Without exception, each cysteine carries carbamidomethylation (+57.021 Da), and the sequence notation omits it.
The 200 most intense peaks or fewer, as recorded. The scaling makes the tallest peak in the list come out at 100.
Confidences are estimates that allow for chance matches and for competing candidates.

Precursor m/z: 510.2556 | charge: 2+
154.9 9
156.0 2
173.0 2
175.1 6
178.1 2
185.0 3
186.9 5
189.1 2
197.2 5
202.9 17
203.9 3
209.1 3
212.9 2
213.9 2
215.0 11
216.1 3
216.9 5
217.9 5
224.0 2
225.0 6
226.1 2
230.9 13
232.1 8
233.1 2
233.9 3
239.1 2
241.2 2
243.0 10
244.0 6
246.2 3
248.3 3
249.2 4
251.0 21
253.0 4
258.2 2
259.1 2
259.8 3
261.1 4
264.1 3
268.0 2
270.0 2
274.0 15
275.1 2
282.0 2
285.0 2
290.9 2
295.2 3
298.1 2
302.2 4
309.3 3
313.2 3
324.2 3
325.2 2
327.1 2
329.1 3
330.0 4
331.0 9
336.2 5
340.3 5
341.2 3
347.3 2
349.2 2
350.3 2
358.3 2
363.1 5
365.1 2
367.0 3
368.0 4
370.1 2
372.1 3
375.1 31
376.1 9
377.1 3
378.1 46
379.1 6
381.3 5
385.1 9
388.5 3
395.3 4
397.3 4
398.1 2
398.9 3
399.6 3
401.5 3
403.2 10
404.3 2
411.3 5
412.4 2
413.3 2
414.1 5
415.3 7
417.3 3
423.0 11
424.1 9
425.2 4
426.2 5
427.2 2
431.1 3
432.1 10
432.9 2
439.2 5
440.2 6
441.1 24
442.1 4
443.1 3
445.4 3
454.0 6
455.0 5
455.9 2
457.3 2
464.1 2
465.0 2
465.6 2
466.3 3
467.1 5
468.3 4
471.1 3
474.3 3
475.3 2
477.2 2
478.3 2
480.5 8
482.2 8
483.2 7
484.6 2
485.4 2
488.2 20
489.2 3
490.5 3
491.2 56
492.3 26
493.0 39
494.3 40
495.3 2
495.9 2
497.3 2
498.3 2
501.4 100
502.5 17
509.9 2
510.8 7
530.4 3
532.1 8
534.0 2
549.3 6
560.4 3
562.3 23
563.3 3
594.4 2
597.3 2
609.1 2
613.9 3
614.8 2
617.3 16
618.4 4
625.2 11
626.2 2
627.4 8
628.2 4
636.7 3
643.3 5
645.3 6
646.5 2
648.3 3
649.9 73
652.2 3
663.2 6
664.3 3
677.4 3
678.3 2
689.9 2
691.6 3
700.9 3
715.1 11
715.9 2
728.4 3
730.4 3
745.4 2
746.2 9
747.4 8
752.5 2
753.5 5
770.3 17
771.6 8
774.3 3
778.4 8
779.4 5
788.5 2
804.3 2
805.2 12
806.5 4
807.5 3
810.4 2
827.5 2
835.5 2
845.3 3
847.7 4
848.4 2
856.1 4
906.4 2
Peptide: GDTEELTVR
Assignment confidence: confident
Could also be: -
Modified residues: none
Monoisotopic mass: 1018.4931 Da
Protein: Phosphomethylpyrimidine synthase (thiC, Q8X6X9)
Position in protein: 105-113
Species: Escherichia coli
Measured neutral mass: 1018.497 Da
Residues the ladder does not order: G1-D2, T3-E4, T7-V8
Peak identities: 154.9 -> b2-H2O, 173.0 -> b2, 175.1 -> y1, 274.0 -> b3 or y2, 375.1 -> y3, 376.1 -> y3 iso1, 385.1 -> b4-H2O, 403.2 -> b4, 404.3 -> b4 iso1, 488.2 -> y4, 489.2 -> y4 iso1, 501.4 -> prec-H2O^2, 532.1 -> b5, 617.3 -> y5, 618.4 -> y5 iso1, 746.2 -> b7 or y6, 845.3 -> b8

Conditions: Sample source (organism): Escherichia coli. Sample details: material: cells. The peptides result from digestion with trypsin. Note that the data were acquired on LTQ Orbitrap Elite with CID fragmentation. Expect fragment mass errors of up to 0.5 m/z.